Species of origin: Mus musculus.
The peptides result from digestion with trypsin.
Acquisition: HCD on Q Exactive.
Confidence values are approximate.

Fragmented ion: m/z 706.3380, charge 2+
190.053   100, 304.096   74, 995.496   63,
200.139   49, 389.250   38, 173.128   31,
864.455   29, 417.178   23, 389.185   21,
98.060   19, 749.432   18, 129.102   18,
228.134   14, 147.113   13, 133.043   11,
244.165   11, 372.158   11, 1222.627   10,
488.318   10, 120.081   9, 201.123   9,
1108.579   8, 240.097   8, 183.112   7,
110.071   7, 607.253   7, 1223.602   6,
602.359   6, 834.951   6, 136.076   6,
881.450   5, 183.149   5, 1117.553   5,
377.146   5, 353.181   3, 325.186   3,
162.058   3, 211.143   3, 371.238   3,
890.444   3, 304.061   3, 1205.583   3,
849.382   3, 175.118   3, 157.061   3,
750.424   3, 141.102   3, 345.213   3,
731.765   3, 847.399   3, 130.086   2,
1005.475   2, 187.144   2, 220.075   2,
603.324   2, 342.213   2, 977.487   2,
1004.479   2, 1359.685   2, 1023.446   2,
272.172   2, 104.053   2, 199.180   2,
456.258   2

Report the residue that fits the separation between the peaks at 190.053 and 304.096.
Gap: 114.043 | Match: asparagine (N) | Residue mass: 114.043

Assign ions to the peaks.
* 147.113 = y1 +K
* 389.250 = y2 +K[GG]
* 488.318 = y3 +V
* 602.359 = y4 +N
* 749.432 = y5 +F
* 864.455 = y6 +D
* 995.496 = y7 +M
* 1108.579 = y8 +I
* 1222.627 = y9 +N
* 190.053 = b1 +[Acetyl]-M[Oxidation]
* 304.096 = b2 +N
* 417.178 = b3 +I
* 129.102 = y1-H2O
* 130.086 = y1-NH3
* 371.238 = y2-H2O
* 977.487 = y7-H2O
* 240.097 = b2-CH4SO
* 353.181 = b3-CH4SO
* 162.058 = a1
* 389.185 = a3
* 200.139 = NI-CO internal
* 228.134 = NI internal
* 342.213 = VK[GG] internal
* 377.146 = DFN internal
* 456.258 = NVK[GG] internal
* 603.324 = FNVK[GG] internal
* 104.053 = imm M
* 120.081 = imm F

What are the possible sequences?
[Acetyl]-M[Oxidation]NIMDFNVK[GG]K [secure]

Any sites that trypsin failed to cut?
None.

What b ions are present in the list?
b1, b2 and b3.